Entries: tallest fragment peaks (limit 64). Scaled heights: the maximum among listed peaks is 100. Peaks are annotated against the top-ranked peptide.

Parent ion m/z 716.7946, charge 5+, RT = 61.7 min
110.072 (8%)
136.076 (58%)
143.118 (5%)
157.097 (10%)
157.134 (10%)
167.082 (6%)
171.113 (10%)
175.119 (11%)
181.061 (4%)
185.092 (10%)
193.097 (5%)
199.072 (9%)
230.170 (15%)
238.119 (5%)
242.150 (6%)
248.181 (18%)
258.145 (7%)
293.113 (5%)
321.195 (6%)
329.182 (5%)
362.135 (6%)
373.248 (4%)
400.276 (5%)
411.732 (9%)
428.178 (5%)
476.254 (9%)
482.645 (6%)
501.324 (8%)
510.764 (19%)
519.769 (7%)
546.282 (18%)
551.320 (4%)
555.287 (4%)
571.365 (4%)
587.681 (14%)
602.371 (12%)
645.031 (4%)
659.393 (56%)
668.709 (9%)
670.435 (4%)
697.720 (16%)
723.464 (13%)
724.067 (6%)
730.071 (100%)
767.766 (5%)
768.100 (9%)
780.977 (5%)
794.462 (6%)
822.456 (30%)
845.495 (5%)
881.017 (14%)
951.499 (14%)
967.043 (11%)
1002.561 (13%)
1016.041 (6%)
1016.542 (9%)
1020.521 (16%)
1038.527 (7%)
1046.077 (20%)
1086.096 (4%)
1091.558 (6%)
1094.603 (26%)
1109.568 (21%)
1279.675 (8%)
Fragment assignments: {"y16^3": 730.071, "Imm-Y": 136.076, "b5": 659.393, "b6": 822.456, "y16^2": 1094.603, "b9": 1109.568, "y15^2": 1046.077, "y15^3": 697.720, "b8-H2O": 1020.521, "whole tag": 230.170, "y11^2": 881.017, "y11^3": 587.681, "b7": 951.499, "y8^2": 723.464, "y14^2": 1002.561, "b4": 602.371, "y13^2": 967.043, "y1": 175.119, "int(PS)": 185.092, "int(AV)": 171.113, "int(PS-CO)": 157.097, "y14^3": 668.709, "y17^3+i": 768.100, "b3": 501.324, "b11": 1279.675, "int(SAV)": 258.145, "b8": 1038.527, "y8^3": 482.645, "int(PS-H2O)": 167.082, "b9-H2O": 1091.558, "a6": 794.462, "int(AVA)": 242.150, "y9^2": 780.977, "y10^2": 845.495, "int(SAVA)": 329.182, "int(AV-CO)": 143.118, "y17^3": 767.766, "b2": 400.276, "int(PSAGD)": 428.178, "int(YE)": 293.113, "y4^2": 373.248, "y13^3": 645.031, "y16-NH3^2": 1086.096}
Top hit: [TMT6plex]-GLTTGYESAVAIPSAGDAEDLTK[TMT6plex]ENVK[TMT6plex]R
Certainty: confident, 99%
Runners-up: none found
Calculated monoisotopic mass: 3578.9400 Da | Mass error: -1.0 ppm | Backbone bonds with an ion: 19 of 27 | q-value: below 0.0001 | Precursor neutral mass: 3578.937 Da | Residues whose order the peaks leave open: G1-L2, V10-A11, G16-D17, L21-E24, N25-K27

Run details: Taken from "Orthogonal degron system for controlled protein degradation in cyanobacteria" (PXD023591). This one is from Synechococcus elongatus PCC 7942 = FACHB-805. Experimental condition: strain: PCC 7942; method: TMT labelling, nanoLC-MS/MS Q Exactive HF-X, HCD DDA; mixed conditions: uninduced, 2 h induced, 4 h induced degron system (3 replicates each). The digestion used trypsin.